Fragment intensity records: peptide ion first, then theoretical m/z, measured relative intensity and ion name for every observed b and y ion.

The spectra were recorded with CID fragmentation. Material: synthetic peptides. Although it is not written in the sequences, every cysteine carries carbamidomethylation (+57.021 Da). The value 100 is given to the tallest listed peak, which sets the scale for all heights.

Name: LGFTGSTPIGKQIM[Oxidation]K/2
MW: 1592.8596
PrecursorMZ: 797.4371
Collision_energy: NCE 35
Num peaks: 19
294.148 10 y2
407.232 5 y3
535.291 10 y4
588.326 10 y11²⁺
638.850 14 y12²⁺
664.330 5 b7
712.384 14 y13²⁺
720.407 24 y6
724.384 10 b14²⁺
740.895 14 y14²⁺
874.467 5 b9
930.544 100 y8
931.488 29 b10
1031.592 14 y9
1059.583 10 b11
1118.624 10 y10
1175.645 14 y11
1187.642 10 b12
1300.726 24 b13

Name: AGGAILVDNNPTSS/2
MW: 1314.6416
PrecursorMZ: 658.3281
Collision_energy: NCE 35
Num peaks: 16
193.082 1 y2
257.124 3 b4
370.208 10 b5
391.182 14 y4
483.293 18 b6
505.225 4 y5
582.361 99 b7
619.268 5 y6
697.388 4 b8
734.295 100 y7
811.431 4 b9
833.364 20 y8
925.474 15 b10
946.448 22 y9
1059.532 3 y10
1123.574 11 b12

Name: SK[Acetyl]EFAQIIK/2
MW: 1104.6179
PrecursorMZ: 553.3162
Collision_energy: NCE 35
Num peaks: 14
258.145 31 b2
260.197 8 y2
373.281 7 y3
387.187 24 b3
501.340 10 y4
509.800 5 y8²⁺
534.256 7 b4
572.377 15 y5
605.293 5 b5
719.445 37 y6
733.352 4 b6
846.436 11 b7
848.488 100 y7
959.520 20 b8

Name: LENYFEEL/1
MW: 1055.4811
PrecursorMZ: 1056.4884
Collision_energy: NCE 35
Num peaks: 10
357.177 5 b3
390.187 6 y3
520.240 14 b4
537.255 18 y4
667.309 38 b5
700.319 9 y5
796.351 63 b6
814.362 18 y6
925.394 100 b7
943.404 3 y7

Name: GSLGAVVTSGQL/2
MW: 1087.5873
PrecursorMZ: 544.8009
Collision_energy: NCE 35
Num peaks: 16
260.160 3 y2
315.166 3 b4
317.182 4 y3
386.203 24 b5
404.214 10 y4
485.272 82 b6
505.262 70 y5
584.340 56 b7
604.330 100 y6
685.388 12 b8
703.398 42 y7
772.420 4 b9
774.436 2 y8
829.441 8 b10
831.457 5 y9
957.500 18 b11

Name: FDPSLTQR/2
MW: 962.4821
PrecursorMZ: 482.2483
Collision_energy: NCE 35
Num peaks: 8
263.103 12 b2
351.201 100 y6²⁺
404.225 4 y3
408.714 2 y7²⁺
517.309 2 y4
560.271 2 b5
604.341 3 y5
701.394 28 y6

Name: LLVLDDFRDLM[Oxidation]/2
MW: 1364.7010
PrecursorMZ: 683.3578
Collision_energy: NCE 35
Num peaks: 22
227.175 25 b2
279.137 6 y2
326.244 33 b3
394.164 6 y3
439.328 14 b4
520.740 6 y8²⁺
544.293 6 b9²⁺
550.265 22 y4
554.355 14 b5
570.274 75 y9²⁺
600.835 11 b10²⁺
626.816 28 y10²⁺
669.382 25 b6
697.334 25 y5
812.361 39 y6
816.450 8 b7
927.388 100 y7
972.551 14 b8
1040.472 97 y8
1087.578 14 b9
1139.540 58 y9
1200.662 69 b10

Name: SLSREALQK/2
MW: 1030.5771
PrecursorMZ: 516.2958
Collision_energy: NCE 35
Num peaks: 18
147.113 3 y1
201.123 5 b2
275.171 9 y2
322.672 1 b6²⁺
379.214 5 b7²⁺
388.255 10 y3
416.238 14 y7²⁺
443.243 3 b8²⁺
444.257 7 b4
459.293 13 y4
472.780 4 y8²⁺
573.299 17 b5
588.335 4 y5
644.336 28 b6
744.436 2 y6
757.420 92 b7
831.468 16 y7
885.479 100 b8

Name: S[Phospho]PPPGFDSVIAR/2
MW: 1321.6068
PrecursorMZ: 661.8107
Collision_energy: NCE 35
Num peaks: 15
246.156 2 y2
265.058 6 b2
359.240 3 y3
362.111 2 b3
458.309 1 y4
481.259 1 y9²⁺
516.185 1 b5
529.785 100 y10²⁺
545.341 7 y5
578.311 5 y11²⁺
778.281 2 b7
807.436 3 y7
864.457 1 y8
961.510 71 y9
1058.563 4 y10

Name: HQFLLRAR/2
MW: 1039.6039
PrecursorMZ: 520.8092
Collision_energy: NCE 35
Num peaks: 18
175.119 21 y1
246.156 17 y2
258.174 2 y4²⁺
266.125 55 b2
388.250 12 y6²⁺
398.235 5 b6²⁺
402.257 12 y3
413.193 21 b3
433.753 12 b7²⁺
452.280 98 y7²⁺
515.341 19 y4
526.277 5 b4
628.425 29 y5
639.361 12 b5
775.494 100 y6
795.462 19 b6
866.500 38 b7
903.552 26 y7

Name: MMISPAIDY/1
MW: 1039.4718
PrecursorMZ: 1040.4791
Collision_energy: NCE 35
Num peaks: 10
410.192 3 y3
463.204 3 b4
560.257 4 b5
578.282 100 y5
631.294 32 b6
665.314 40 y6
744.378 67 b7
778.398 8 y7
859.405 38 b8
909.439 3 y8